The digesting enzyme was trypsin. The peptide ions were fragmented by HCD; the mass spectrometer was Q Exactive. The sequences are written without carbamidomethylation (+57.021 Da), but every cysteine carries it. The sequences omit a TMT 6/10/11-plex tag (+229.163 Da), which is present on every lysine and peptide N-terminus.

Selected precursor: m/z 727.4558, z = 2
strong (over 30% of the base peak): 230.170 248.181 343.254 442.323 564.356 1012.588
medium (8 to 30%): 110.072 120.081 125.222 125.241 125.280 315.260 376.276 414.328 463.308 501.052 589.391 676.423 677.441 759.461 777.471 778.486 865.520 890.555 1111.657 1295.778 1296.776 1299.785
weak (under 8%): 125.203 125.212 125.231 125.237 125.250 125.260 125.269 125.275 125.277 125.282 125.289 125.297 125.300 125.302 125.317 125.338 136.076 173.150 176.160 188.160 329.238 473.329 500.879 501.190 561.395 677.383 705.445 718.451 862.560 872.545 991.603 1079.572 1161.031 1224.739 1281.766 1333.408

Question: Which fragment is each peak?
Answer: 376.276 [y1 +K]; 463.308 [y2 +S]; 564.356 [y3 +T]; 677.441 [y4 +I]; 778.486 [y5 +T]; 865.520 [y6 +S]; 1012.588 [y7 +F]; 1111.657 [y8 +V]; 343.254 [b1 +L]; 442.323 [b2 +V]; 589.391 [b3 +F]; 676.423 [b4 +S]; 777.471 [b5 +T]; 890.555 [b6 +I]; 991.603 [b7 +T]; 759.461 [b5-H2O]; 872.545 [b6-H2O]; 315.260 [a1]; 414.328 [a2]; 561.395 [a3]; 862.560 [a6]; 718.451 [precursor-H2O^2]; 120.081 [immonium F]; 230.170 [whole tag]

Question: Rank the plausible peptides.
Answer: LVFSTITSK
Estimated probability: 99%

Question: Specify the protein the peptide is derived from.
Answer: Proteasome 26S subunit, ATPase 4 (A0A8C5FCZ0), residues 405 to 413 (not unique: other genes encoding it, 2).

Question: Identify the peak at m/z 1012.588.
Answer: m/z 1012.588 represents y7, namely the last 7 residues (FSTITSK), charge 1+.